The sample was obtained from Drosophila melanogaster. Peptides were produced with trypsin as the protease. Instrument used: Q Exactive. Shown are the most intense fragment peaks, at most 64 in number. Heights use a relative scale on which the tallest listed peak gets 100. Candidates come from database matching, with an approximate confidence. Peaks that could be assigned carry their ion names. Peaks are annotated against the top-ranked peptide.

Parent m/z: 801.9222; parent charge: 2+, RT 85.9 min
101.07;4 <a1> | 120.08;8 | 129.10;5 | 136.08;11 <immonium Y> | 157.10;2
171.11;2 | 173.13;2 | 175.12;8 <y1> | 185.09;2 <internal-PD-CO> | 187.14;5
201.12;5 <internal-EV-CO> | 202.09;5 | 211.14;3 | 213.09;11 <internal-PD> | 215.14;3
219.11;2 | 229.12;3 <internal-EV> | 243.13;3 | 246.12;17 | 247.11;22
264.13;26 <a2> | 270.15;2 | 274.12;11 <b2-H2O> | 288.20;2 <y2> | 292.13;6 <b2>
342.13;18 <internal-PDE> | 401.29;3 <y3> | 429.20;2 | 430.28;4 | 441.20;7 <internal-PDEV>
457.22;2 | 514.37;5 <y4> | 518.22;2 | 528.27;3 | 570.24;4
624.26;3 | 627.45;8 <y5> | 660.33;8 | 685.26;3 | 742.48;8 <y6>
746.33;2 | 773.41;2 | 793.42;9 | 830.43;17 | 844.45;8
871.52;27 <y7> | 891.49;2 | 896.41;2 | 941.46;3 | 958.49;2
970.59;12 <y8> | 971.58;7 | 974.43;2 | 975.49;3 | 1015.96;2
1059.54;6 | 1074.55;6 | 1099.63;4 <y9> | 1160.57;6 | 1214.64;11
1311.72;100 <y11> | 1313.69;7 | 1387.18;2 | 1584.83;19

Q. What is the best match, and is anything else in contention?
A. QYPDEVEDILLLR [firm, 99%]

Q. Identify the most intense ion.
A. You are looking at y11 at m/z 1311.72, which corresponds to the last 11 residues (PDEVEDILLLR), charge 1+.

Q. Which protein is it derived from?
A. Dynein heavy chain at 62B (Dhc62B, Q7KVA7), residues 1467 to 1479.

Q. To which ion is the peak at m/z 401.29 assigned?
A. Ion: y3. m/z: 401.29. Corresponds to the last 3 residues (LLR), charge 1+.